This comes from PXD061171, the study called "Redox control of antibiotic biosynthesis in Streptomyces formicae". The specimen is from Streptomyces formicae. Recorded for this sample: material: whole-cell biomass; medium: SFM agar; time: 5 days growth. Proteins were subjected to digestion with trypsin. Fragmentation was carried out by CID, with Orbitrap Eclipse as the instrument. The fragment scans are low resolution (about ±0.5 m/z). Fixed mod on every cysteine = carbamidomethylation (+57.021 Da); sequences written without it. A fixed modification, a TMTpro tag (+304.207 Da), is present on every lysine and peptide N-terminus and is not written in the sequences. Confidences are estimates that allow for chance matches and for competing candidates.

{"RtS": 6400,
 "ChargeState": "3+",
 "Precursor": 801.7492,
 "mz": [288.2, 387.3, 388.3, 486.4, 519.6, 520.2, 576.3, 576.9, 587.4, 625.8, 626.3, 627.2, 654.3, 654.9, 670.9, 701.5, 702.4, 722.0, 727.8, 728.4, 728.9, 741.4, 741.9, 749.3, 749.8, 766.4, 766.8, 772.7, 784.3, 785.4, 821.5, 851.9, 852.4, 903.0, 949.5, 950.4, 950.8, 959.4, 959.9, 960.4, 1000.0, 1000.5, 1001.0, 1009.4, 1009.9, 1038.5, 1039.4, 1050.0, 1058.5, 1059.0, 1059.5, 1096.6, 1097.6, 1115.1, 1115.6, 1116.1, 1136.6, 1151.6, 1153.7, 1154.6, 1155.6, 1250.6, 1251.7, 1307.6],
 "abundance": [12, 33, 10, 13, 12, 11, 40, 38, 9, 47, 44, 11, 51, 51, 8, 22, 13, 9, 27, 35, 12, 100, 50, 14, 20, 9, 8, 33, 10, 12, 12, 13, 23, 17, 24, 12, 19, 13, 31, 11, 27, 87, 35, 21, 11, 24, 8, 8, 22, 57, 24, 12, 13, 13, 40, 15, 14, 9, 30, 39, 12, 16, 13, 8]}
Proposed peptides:
  DDDTTADLVGFFTNTVVLR - 99%
PTMs: only the fixed ones
Elemental formula: C100[13C]7H168N24[15N]2O36
Error: -1.3 ppm
Explained intensity: 46%
Bond coverage: 13 of 18
Protein match: Siderophore biosynthesis non-ribosomal peptide synthetase modules (KY5_3423, A0A291Q9R1)
Protein's organism: Streptomyces formicae
Measured neutral mass: 2402.226 Da
Order taken from the database: D1-T5, F12-T13
Ions assigned: 288.2 y2 | 387.3 y3 | 486.4 y4 | 587.4 y5 | 701.5 y6 | 949.5 y8 | 1096.6 y9 | 1153.7 y10 | 741.4 y13^2 | 852.4 b5 | 1038.5 b7 | 1151.6 b8 | 1250.6 b9 | 625.8 b9^2 | 1307.6 b10 | 654.3 b10^2 | 727.8 b11^2 | 851.9 b13^2 | 959.9 b15^2 | 1059.0 b17^2 | 1115.1 b18^2 | 785.4 y7-NH3 | 1136.6 y10-NH3 | 1000.0 b16-H2O^2 | 388.3 y3 M+1 | 702.4 y6 M+1 | 950.4 y8 M+1 | 1039.4 b7 M+1 | 1251.7 b9 M+1